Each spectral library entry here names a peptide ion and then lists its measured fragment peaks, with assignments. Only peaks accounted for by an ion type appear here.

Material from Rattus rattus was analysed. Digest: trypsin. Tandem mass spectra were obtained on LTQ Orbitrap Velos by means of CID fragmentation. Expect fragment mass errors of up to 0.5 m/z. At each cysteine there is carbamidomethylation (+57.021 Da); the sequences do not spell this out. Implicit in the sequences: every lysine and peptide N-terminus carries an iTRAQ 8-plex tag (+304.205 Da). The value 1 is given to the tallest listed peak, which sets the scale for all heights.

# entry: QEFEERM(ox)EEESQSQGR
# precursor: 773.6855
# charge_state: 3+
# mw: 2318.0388
        mass       height   assignment
      433.36         0.32           b1
      534.38         0.14           a2
      562.32         0.53           b2
      662.35         0.43           y6
      663.49         0.16       y6 13C
      700.69         0.31         b8++
      709.61         1.00           b3
      710.43         0.20       b3 13C
      741.67         0.68        y12++
      791.53         0.29           y7
      792.50         0.15       y7 13C
      829.52         0.24        b10++
      838.58         0.79           b4
      839.53         0.20       b4 13C
      879.61         0.16        y14++
      920.48         0.24           y8
      921.52         0.15       y8 13C
      944.21         0.25        y15++
      967.58         0.94           b5
      968.63         0.20       b5 13C
     1049.67         0.13           y9
     1073.14         0.12        b15++
Posterior probability: 0.99

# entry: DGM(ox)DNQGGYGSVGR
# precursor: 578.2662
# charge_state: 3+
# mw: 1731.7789
        mass       height   assignment
      376.86         0.07         y8++
      431.84         0.06     y9-H2O++
      475.38         0.93           y5
      476.43         0.17       y5 13C
      491.56         1.00         b6++
      519.79         0.48         b7++
      548.12         0.31         b8++
      624.25         0.12           b3
      629.89         0.34         b9++
      638.23         0.29           y6
      639.27         0.09       y6 13C
      649.45         0.09    b10-H2O++
      657.49         0.08        y13++
      658.40         0.18        b10++
      695.23         0.30           y7
      696.26         0.09       y7 13C
      739.21         0.08           b4
      752.15         0.83           y8
      753.18         0.29       y8 13C
Posterior probability: 0.99